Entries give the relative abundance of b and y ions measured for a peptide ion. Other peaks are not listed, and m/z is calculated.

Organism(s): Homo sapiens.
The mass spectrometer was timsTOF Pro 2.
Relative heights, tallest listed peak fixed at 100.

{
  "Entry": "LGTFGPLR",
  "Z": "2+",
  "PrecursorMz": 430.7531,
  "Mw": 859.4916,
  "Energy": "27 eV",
  "data": [[442.277,100,"y4"],[690.393,85,"y6"],[272.160,64,"b3"],[385.256,63,"y3"],[747.415,59,"y7"],[288.203,41,"y2"],[589.346,19,"y5"]]
}

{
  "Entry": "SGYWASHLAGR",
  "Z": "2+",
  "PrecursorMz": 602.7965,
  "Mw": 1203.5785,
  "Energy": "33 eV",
  "data": [[640.353,100,"y6"],[711.390,56,"y7"],[897.469,33,"y8"],[303.178,32,"y3"],[494.203,32,"b4"],[973.453,26,"b9"],[553.320,24,"y5"],[416.262,19,"y4"],[652.273,16,"b6"],[1117.554,8,"y10"]]
}

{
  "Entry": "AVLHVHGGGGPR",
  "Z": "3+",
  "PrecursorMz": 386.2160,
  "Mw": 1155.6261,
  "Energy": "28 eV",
  "data": [[500.258,100,"y6"],[637.316,97,"y7"],[437.226,59,"y9++"],[736.385,46,"y8"],[319.162,40,"y7++"],[443.236,35,"y5"],[386.217,27,"b8++"],[443.238,15,"b10++"],[329.195,7,"b6++"],[873.444,7,"y9"],[386.215,7,"y4"]]
}

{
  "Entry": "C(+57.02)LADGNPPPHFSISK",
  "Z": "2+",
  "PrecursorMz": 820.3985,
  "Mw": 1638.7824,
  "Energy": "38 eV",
  "data": [[1009.547,100,"y9"],[345.159,58,"b3"],[460.186,35,"b4"],[631.250,31,"b6"],[347.229,29,"y3"],[815.441,25,"y7"],[274.122,24,"b2"],[1295.638,21,"y12"],[517.208,12,"b5"],[912.494,9,"y8"]]
}